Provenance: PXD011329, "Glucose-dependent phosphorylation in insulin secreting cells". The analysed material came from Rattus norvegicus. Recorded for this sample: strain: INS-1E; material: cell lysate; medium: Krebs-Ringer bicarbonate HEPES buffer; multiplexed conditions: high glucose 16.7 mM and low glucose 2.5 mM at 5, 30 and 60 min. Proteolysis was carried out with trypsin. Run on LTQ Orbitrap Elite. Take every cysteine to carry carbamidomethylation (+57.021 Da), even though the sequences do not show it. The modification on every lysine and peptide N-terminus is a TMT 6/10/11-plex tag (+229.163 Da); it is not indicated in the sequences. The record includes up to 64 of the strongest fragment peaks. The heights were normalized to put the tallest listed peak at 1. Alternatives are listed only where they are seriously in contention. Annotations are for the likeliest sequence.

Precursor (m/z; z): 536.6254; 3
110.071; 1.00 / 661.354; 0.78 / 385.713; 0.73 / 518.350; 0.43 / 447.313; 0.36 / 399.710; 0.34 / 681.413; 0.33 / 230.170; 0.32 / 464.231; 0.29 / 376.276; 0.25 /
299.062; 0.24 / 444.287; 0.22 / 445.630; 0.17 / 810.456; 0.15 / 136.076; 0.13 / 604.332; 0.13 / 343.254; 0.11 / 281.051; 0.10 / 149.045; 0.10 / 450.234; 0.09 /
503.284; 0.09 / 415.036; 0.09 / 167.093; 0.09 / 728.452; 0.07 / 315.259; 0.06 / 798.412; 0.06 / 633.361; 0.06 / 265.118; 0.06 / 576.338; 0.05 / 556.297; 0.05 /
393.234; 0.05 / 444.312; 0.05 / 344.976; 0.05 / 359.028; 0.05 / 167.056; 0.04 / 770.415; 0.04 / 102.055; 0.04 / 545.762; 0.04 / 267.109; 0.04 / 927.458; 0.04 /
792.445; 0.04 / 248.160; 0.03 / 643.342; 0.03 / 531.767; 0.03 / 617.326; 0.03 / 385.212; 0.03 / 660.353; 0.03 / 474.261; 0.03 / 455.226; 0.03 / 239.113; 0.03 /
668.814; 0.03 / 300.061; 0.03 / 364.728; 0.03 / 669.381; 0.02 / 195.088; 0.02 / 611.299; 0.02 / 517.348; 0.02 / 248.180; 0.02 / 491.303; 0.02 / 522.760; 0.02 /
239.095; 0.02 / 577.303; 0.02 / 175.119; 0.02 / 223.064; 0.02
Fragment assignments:
376.276 → y1 +K
447.313 → y2 +A
518.350 → y3 +A
681.413 → y4 +Y
810.456 → y5 +E
474.261 → y6^2 +H
343.254 → b1 +L
503.284 → b2 +C
604.332 → b3 +T
661.354 → b4 +G
798.412 → b5 +H
399.710 → b5^2
927.458 → b6 +E
464.231 → b6^2
545.762 → b7^2 +Y
792.445 → y5-H2O
643.342 → b4-H2O
455.226 → b6-H2O^2
315.259 → a1
576.338 → a3
633.361 → a4
770.415 → a5
167.093 → int GH-CO
195.088 → int GH
239.113 → int HE-CO
267.109 → int HE
102.055 → immonium E
110.071 → immonium H
136.076 → immonium Y
230.170 → whole tag
Likeliest peptide: LCTGHEYAAK (confidence 99%)
PTMs: only the fixed ones; Molecular formula: C65[13C]8H116N16[15N]2O20S; Calculated monoisotopic mass: 1606.8543 Da; Precursor mass error: +0.0 ppm; Intensity explained: 67%; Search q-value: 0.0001; From protein: Calcium/calmodulin-dependent protein kinase type II subunit beta (Camk2b, P08413); Location: 34-43; Measured neutral mass: 1606.854 Da